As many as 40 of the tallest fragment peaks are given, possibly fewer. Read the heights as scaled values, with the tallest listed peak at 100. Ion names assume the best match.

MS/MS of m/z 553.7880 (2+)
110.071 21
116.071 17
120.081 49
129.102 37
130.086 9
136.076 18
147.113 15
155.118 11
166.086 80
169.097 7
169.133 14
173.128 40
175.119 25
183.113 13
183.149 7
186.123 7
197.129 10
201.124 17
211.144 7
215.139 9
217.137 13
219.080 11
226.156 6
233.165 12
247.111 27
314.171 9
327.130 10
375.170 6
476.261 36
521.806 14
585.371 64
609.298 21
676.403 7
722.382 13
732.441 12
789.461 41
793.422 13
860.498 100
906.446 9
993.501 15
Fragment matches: 175.119 (y(1)); 476.261 (y(4)); 906.446 (y(8)); 201.124 (b(2)); 183.113 (b(2)-H2O); 173.128 (a(2)); 120.081 (imm. F)
Hits:
1. TVMAIDPGFR 90%
Elemental formula: C49H79N13O14S
Error: +2.2 ppm
Matched intensity: 22%
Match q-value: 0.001
Neutral mass: 1105.561 Da
Likely interfering peptide: VM(+15.99)AGFPVTIR, charge 2, m/z 553.81; its peaks: 247.111 (b(2)); 375.170 (b(4)); 585.371 (y(5)); 732.441 (y(6)); 789.461 (y(7)); 860.498 (y(8))

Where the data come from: Protein cleavage by trypsin. Precursors were fragmented using HCD; instrument: Orbitrap Exploris 480.